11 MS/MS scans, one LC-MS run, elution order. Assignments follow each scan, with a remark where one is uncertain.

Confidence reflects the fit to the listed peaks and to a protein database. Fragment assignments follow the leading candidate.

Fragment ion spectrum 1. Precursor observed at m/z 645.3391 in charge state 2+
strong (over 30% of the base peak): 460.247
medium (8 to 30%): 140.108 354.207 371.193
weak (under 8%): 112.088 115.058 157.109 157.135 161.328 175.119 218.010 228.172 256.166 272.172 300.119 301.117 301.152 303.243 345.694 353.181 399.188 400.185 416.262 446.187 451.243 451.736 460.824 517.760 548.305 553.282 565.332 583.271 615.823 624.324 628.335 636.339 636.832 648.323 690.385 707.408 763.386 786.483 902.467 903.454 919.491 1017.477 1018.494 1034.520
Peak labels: y1+ (175.12), y2+ (272.17), y4+ (565.33), y6+ (707.41), y6++ (354.21), y8+ (919.49), y8++ (460.25), y9+ (1034.52), y9++ (517.76), y10++ (553.28), b2+ (256.17), b3+ (371.19), b5+ (583.27), y1-H2O+ (157.11), y4-NH3+ (548.31), y6-NH3+ (690.39), y6-NH3++ (345.69), y8-NH3+ (902.47), y8-H2O++ (451.24), y8-NH3++ (451.74), b3-H2O+ (353.18), a1+ (157.14), a2+ (228.17), precursor-H2O++ (636.34), precursor-NH3++ (636.83), internal-PDAAHR (648.32), immonium R-NH3 (112.09)
Best candidate: K[Propionyl]ADPDAAHRPR (prob. 0.60); or [Propionyl]-KADPDAAHRPR (prob. 0.25)

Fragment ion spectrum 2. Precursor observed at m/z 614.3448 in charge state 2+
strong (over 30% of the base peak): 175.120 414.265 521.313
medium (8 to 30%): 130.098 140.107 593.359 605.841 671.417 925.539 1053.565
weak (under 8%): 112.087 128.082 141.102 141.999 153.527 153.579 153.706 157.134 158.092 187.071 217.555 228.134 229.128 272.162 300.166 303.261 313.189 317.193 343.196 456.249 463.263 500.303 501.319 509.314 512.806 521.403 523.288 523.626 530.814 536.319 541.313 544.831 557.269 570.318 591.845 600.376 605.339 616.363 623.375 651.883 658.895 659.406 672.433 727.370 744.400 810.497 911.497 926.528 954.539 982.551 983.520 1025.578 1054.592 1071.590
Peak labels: y1+ (175.12), y3+ (317.19), y4+ (501.32), y5+ (600.38), y6+ (671.42), y7++ (414.27), y9++ (521.31), b2+ (187.07), b5+ (557.27), b7+ (727.37), b8+ (911.50), b8++ (456.25), b9+ (982.55), b10+ (1053.57), y1-NH3+ (158.09), y2-NH3+ (229.13), y3-NH3+ (300.17), y7-NH3+ (810.50), y8-NH3+ (925.54), y8-NH3++ (463.26), y9-NH3++ (512.81), y10-NH3++ (570.32), a9+ (954.54), a10+ (1025.58), precursor-H2O++ (605.34), precursor-NH3++ (605.84), immonium R-NH3 (112.09)
Best candidate: ADVDRAVK[Propionyl]AAR (prob. 0.90)
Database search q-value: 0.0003

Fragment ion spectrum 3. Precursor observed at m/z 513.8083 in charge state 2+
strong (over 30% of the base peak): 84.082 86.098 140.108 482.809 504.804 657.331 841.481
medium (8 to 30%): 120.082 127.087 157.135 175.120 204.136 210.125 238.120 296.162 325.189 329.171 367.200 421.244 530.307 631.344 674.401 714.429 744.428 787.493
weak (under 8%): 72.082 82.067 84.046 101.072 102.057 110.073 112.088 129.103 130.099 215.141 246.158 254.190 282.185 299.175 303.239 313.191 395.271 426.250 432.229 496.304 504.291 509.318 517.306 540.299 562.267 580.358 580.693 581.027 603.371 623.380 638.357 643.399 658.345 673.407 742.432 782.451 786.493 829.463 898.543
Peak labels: y1+ (175.12), y4+ (530.31), y5+ (643.40), y6+ (714.43), y7+ (898.54), b2+ (313.19), b2-NH3+ (296.16), b3-NH3+ (367.20), a1+ (101.07), precursor-H2O++ (504.80), immonium Q-NH3 (84.05), immonium L/I (86.10), immonium R-NH3 (112.09)
Best candidate: QK[Propionyl]ALGK[Propionyl]NR (prob. 0.65)

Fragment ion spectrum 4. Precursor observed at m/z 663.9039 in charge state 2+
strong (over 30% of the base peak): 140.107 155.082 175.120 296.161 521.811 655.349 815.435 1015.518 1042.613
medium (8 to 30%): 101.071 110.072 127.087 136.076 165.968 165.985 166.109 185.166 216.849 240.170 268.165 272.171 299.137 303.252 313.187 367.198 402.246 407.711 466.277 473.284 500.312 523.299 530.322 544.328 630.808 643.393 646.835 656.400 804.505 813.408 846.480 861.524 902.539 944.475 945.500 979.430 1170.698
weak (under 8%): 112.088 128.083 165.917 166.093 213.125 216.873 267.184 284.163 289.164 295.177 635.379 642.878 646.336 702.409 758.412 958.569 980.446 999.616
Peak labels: y1+ (175.12), y2+ (272.17), y4+ (466.28), y5+ (523.30), y9++ (530.32), b2+ (155.08), b3+ (268.17), b7+ (804.51), b8+ (861.52), b9+ (958.57), y7-NH3+ (846.48), y8-NH3++ (473.28), y9-NH3+ (1042.61), y9-NH3++ (521.81), a2+ (127.09), a3+ (240.17), immonium R-NH3 (112.09)
Best candidate: GPLPVK[Propionyl]RGPPPR (prob. 0.85)
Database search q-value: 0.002

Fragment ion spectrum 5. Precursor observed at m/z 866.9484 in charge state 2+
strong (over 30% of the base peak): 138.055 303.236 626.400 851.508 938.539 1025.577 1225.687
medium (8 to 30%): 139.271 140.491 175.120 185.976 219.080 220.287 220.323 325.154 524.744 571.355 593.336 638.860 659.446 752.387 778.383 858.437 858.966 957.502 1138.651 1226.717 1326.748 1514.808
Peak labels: y1+ (175.12), y5+ (626.40), y7+ (851.51), y8+ (938.54), y9+ (1025.58), y10+ (1138.65), y11+ (1225.69), y12+ (1326.75), y14+ (1514.81), b2+ (219.08), precursor-NH3++ (858.44)
Best candidate: AM[Oxidation]STTSISSPQPGK[Propionyl]LR (prob. 0.85)
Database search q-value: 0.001

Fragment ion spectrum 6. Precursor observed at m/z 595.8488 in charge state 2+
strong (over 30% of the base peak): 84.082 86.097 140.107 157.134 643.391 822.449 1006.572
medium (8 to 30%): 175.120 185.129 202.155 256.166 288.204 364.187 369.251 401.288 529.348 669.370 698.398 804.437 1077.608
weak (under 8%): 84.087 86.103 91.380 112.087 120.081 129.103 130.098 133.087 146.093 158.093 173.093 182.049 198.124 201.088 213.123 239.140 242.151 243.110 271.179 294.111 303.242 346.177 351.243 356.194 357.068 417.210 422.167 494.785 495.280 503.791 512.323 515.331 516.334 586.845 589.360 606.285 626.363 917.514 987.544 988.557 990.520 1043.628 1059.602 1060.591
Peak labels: y1+ (175.12), y2+ (288.20), y3+ (401.29), y4+ (529.35), y5+ (643.39), y7+ (1006.57), y7++ (503.79), y8+ (1077.61), b2+ (185.13), y1-NH3+ (158.09), y2-NH3+ (271.18), y4-NH3+ (512.32), y5-NH3+ (626.36), y7-NH3++ (495.28), y8-NH3+ (1060.59), a2+ (157.13), precursor-H2O++ (586.85), internal-NQL (356.19), immonium L/I (86.10), immonium R-NH3 (112.09)
Best candidate: LAK[Lactyl]YNQLLR (prob. 0.75)

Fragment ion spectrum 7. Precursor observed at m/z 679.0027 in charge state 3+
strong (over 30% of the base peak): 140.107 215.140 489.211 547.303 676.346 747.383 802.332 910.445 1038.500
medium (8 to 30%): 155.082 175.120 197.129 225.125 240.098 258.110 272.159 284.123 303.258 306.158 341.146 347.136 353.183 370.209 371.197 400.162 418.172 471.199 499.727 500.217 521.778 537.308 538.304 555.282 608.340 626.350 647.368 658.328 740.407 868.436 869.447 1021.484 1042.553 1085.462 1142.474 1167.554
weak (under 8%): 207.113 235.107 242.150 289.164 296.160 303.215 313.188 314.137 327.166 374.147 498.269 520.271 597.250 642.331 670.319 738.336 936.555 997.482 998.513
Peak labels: y1+ (175.12), y2+ (306.16), y4+ (547.30), y5+ (676.35), y6+ (747.38), y7+ (910.45), y8+ (1038.50), y9+ (1167.55), b3+ (371.20), b5+ (626.35), b6+ (740.41), b7+ (868.44), b8+ (997.48), y5-H2O+ (658.33), y8-NH3+ (1021.48), b2-H2O+ (225.13), b3-H2O+ (353.18), b4-H2O+ (537.31), b5-H2O+ (608.34), a2+ (215.14), internal-YA-CO (207.11), internal-YA (235.11), internal-QE-H2O (240.10), internal-LQ (242.15), internal-QE (258.11), internal-QK[Propionyl] (313.19), internal-K[Propionyl]AN (370.21), internal-QK[Propionyl]AN (498.27)
Best candidate: ELQK[Propionyl]ANQEQYAEGK[Propionyl]MR (prob. 0.90)
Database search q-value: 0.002

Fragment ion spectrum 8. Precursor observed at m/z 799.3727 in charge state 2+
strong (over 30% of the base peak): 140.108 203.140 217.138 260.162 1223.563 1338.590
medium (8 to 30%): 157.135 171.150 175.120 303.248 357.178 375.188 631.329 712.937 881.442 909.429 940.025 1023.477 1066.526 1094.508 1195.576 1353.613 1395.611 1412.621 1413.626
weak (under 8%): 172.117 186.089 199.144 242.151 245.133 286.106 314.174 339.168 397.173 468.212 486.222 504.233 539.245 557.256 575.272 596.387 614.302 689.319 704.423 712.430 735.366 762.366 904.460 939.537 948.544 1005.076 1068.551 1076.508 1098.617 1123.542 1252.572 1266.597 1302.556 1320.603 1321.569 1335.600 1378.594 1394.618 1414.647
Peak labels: y4+ (504.23), y5+ (575.27), y6+ (689.32), y9+ (1123.54), y10+ (1252.57), y11+ (1353.61), b2+ (245.13), b5+ (631.33), b6+ (762.37), b7+ (909.43), b8+ (1023.48), b9+ (1094.51), b10+ (1223.56), b12+ (1394.62), y4-H2O+ (486.22), y11-H2O+ (1335.60), b5-NH3+ (614.30), b9-H2O+ (1076.51), b9-NH3++ (539.25), a2+ (217.14), a7+ (881.44)
Best candidate: MLTERMFNAENGK[Carbamidomethyl] (prob. 0.20); or MLTERMFNAE[Carbamidomethyl]NGK (prob. 0.15)

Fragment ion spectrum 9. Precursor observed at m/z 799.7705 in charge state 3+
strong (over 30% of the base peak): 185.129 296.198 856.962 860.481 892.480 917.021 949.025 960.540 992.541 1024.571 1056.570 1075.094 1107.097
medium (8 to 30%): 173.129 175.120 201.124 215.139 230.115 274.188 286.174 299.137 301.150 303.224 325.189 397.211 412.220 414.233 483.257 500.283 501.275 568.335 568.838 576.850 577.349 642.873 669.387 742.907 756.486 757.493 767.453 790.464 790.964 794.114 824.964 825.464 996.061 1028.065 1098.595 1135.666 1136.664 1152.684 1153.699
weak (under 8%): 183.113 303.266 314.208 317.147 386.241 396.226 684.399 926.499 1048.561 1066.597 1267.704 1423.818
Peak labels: y1+ (175.12), y2+ (274.19), y4+ (500.28), y5+ (684.40), y7+ (926.50), y10++ (669.39), y11++ (742.91), y13++ (856.96), y14++ (892.48), y15++ (949.03), y16++ (992.54), y17++ (1028.07), y18++ (1056.57), y19++ (1107.10), b2+ (185.13), b3+ (286.17), b5+ (414.23), b6+ (501.28), y13-CH4SO++ (824.96), y14-CH4SO++ (860.48), y15-CH4SO++ (917.02), y16-CH4SO++ (960.54), y17-CH4SO++ (996.06), y18-CH4SO++ (1024.57), y19-CH4SO++ (1075.09), b4-H2O+ (325.19), b5-H2O+ (396.23), b6-H2O+ (483.26), a5+ (386.24), internal-SL-CO (173.13), internal-SL-H2O (183.11), internal-SL (201.12), internal-IT (215.14), internal-TGA (230.12), internal-TGAS (317.15), y13-CH4SO++ isotope (825.46)
Best candidate: AITGASLADIM[Oxidation]AK[Propionyl]RNQK[Propionyl]PEVR (prob. 0.85)
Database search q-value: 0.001

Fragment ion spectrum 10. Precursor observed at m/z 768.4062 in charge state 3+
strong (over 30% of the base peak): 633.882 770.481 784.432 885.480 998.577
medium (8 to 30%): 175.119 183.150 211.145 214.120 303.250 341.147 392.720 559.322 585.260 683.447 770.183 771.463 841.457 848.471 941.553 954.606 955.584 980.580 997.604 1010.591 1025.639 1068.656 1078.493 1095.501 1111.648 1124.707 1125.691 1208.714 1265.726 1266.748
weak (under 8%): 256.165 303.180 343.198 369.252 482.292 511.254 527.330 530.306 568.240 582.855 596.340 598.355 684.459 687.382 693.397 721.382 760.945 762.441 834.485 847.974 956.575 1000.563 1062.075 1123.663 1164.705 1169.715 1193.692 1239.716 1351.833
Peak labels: y1+ (175.12), y4+ (559.32), y5+ (687.38), y6+ (784.43), y6++ (392.72), y7+ (885.48), y8+ (998.58), y9+ (1111.65), y10+ (1208.71), y11+ (1265.73), b2+ (214.12), b6+ (585.26), b12+ (1095.50), y10-NH3++ (596.34), b6-NH3+ (568.24), b12-NH3+ (1078.49), internal-PL-CO (183.15), internal-PL (211.15), internal-AK[Propionyl] (256.17), internal-DQP (341.15), internal-PGADLG (511.25)
Best candidate: VNAGDQPGADLGPLITPQAK[Propionyl]ER (prob. 0.90)
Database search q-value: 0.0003

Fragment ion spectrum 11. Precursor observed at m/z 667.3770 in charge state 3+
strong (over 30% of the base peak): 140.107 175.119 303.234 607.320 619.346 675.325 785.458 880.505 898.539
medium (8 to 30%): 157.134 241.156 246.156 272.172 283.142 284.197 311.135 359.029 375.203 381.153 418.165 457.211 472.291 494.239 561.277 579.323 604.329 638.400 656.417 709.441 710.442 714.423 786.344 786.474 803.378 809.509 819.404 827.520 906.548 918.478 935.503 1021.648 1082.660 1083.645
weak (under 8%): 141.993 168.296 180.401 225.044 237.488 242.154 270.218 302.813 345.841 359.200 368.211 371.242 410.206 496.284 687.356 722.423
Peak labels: y1+ (175.12), y2+ (272.17), y3+ (371.24), y4+ (472.29), y5+ (656.42), y6+ (785.46), y7+ (898.54), y8+ (1082.66), b4+ (381.15), b5+ (494.24), b6+ (607.32), b8+ (819.40), b8++ (410.21), b9+ (918.48), y5-H2O+ (638.40), internal-GLI (284.20)
Best candidate: ADHGLIPDVK[Propionyl]LEK[Propionyl]TVPR (prob. 0.90)
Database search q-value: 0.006

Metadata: The sample was obtained from Homo sapiens. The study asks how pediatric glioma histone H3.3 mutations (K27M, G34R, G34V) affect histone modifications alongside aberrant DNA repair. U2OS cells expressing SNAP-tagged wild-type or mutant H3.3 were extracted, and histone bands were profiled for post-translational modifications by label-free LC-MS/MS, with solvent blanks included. Experimental condition: strain: U2OS; material: cells (histone gel bands from total extract). Enzyme: trypsin. The peptide ions were fragmented by HCD; the mass spectrometer was Q Exactive HF.